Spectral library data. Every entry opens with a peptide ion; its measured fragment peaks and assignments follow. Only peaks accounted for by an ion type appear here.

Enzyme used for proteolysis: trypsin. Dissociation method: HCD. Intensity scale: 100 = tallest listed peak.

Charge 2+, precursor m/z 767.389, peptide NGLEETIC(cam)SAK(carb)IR
[158.092, 20] y1-NH3
[175.119, 100] y1
[288.202, 41] y2
[442.276, 14] y3-NH3
[459.304, 17] y3
[530.338, 20] y4
[873.456, 20] y7-NH3
[890.485, 26] y7
[974.509, 27] y8-NH3
[991.532, 28] y8
[1103.555, 17] y9-NH3
Confidence: fairly confident, 90%